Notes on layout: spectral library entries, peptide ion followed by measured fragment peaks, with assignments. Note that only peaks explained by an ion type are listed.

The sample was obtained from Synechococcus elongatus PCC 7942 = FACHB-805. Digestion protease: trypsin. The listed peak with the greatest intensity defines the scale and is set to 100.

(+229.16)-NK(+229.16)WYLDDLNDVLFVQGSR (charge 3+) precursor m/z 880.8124
> 112.09,"8" <immonium R-NH3>
> 120.08,"47" <immonium F>
> 136.08,"28" <immonium Y>
> 158.09,"14" <y(1)-NH3>
> 159.09,"6" <immonium W>
> 175.12,"63" <y(1)>
> 186.09,"10" <int(QG)>
> 201.12,"6" <int(LD-CO)>
> 228.13,"9" <int(LN)>
> 229.12,"5" <int(LD)>
> 230.08,"6" <int(ND)>
> 230.17,"100" <intact tag>
> 233.17,"5" <int(LF-CO)>
> 261.16,"7" <int(LF)>
> 316.22,"5" <a(1)>
> 319.17,"10" <y(3)>
> 329.15,"7" <int(NDV)>
> 344.21,"22" <b(1)>
> 351.24,"18" <b(2)²⁺>
> 430.20,"12" <y(4)-NH3>
> 444.28,"34" <b(3)²⁺>
> 447.23,"16" <y(4)>
> 525.81,"39" <b(4)²⁺>
> 546.30,"16" <y(5)>
> 582.35,"16" <b(5)²⁺>
> 639.87,"48" <b(6)²⁺>
> 693.37,"34" <y(6)>
> 697.38,"96" <b(7)²⁺>
> 753.92,"13" <b(8)²⁺>
> 806.45,"38" <y(7)>
> 810.94,"14" <b(9)²⁺>
> 859.94,"7" <b(10)-NH3²⁺>
> 868.46,"74" <b(10)²⁺>
> 875.14,"7" <prec-NH3³⁺>
> 875.47,"15" <prec-NH3³⁺+i>
> 887.55,"7" <b(3)>
> 905.52,"43" <y(8)>
> 917.99,"15" <b(11)²⁺>
> 974.54,"8" <b(12)²⁺>
> 1020.55,"21" <y(9)>
> 1134.59,"31" <y(10)>
> 1247.68,"30" <y(11)>
> 1362.70,"26" <y(12)>
> 1393.76,"7" <b(7)>
> 1477.73,"17" <y(13)>
> 1590.81,"13" <y(14)>
> 1753.87,"10" <y(15)>
Reliability: very high, 99%

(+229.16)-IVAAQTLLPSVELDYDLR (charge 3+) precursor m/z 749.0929
> 136.08,"37" <immonium Y>
> 157.10,"12" <int(PS-CO)>
> 158.09,"8" <y(1)-NH3>
> 167.08,"15" <int(PS-H2O)>
> 175.12,"40" <y(1)>
> 185.09,"18" <int(PS)>
> 187.14,"6" <int(TL-CO)>
> 197.13,"5" <int(TL-H2O)>
> 200.10,"5" <int(AQ)>
> 201.12,"7" <int(VE-CO)>
> 215.14,"8" <int(TL)>
> 229.12,"10" <int(VE)>
> 230.17,"97" <intact tag>
> 266.15,"10" <int(PSV-H2O)>
> 271.18,"7" <y(2)-NH3>
> 284.16,"7" <int(PSV)>
> 288.20,"100" <y(2)>
> 315.26,"20" <a(1)>
> 343.25,"38" <b(1)>
> 413.20,"13" <int(PSVE)>
> 442.32,"27" <b(2)>
> 485.37,"7" <a(3)>
> 513.36,"71" <b(3)>
> 556.40,"4" <a(4)>
> 566.29,"30" <y(4)>
> 584.40,"68" <b(4)>
> 641.31,"5" <int(PSVELD)>
> 681.32,"10" <y(5)>
> 712.46,"53" <b(5)>
> 785.51,"5" <a(6)>
> 794.40,"16" <y(6)>
> 795.49,"51" <b(6)-H2O>
> 813.50,"59" <b(6)>
> 908.58,"13" <b(7)-H2O>
> 923.45,"18" <y(7)>
> 926.59,"16" <b(7)>
> 1022.51,"13" <y(8)>
> 1039.67,"5" <b(8)>
> 1109.55,"24" <y(9)>
> 1206.60,"95" <y(10)>
> 1319.68,"8" <y(11)>
Reliability: very high, 99%

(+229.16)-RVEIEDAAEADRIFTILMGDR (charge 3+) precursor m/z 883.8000
> 112.09,"11" <immonium R-NH3>
> 120.08,"55" <immonium F>
> 157.11,"5" <y(1)-H2O>
> 158.09,"17" <y(1)-NH3>
> 175.12,"100" <y(1)>
> 197.13,"26" <int(TI-H2O)>
> 201.09,"8" <int(AE)>
> 215.14,"7" <int(TI)>
> 230.17,"84" <intact tag>
> 243.13,"8" <int(EI)>
> 273.12,"5" <y(2)-NH3>
> 290.15,"8" <y(2)>
> 330.14,"6" <y(3)-NH3>
> 386.27,"11" <b(1)>
> 461.18,"6" <y(4)-NH3>
> 486.27,"16" <b(6)²⁺>
> 557.31,"5" <b(8)²⁺>
> 591.29,"7" <y(5)>
> 597.36,"7" <b(3)-NH3>
> 611.34,"29" <y(10)²⁺>
> 614.38,"8" <b(3)>
> 621.83,"7" <b(9)²⁺>
> 704.38,"15" <y(6)>
> 714.86,"6" <b(11)²⁺>
> 784.40,"13" <b(12)-NH3²⁺>
> 805.42,"11" <y(7)>
> 839.93,"31" <y(15)²⁺>
> 877.80,"5" <prec-H2O³⁺>
> 878.13,"29" <prec-NH3³⁺>
> 952.49,"16" <y(8)>
> 954.51,"10" <b(6)-NH3>
> 965.01,"6" <b(15)-NH3²⁺>
> 971.54,"28" <b(6)>
> 1042.57,"7" <b(7)>
> 1047.57,"5" <y(9)-H2O>
> 1065.58,"15" <y(9)>
> 1113.61,"8" <b(8)>
> 1132.56,"7" <y(20)²⁺>
> 1229.64,"6" <b(20)-NH3²⁺>
> 1238.14,"13" <b(20)²⁺>
> 1242.65,"7" <b(9)>
> 1390.72,"5" <y(12)-NH3>
> 1428.72,"8" <b(11)>
Reliability: very high, 99%

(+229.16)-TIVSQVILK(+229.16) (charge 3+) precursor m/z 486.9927
> 230.17,"64" <intact tag>
> 245.18,"6" <y(2)²⁺>
> 331.22,"19" <b(1)>
> 376.28,"73" <y(1)>
> 444.30,"64" <b(2)>
> 489.36,"100" <y(2)>
> 543.37,"46" <b(3)>
> 602.44,"47" <y(3)>
> 612.39,"25" <b(4)-H2O>
> 630.40,"26" <b(4)>
> 701.51,"13" <y(4)>
> 730.47,"14" <a(5)>
> 740.45,"21" <b(5)-H2O>
> 758.46,"59" <b(5)>
> 857.53,"18" <b(6)>
Reliability: very high, 99%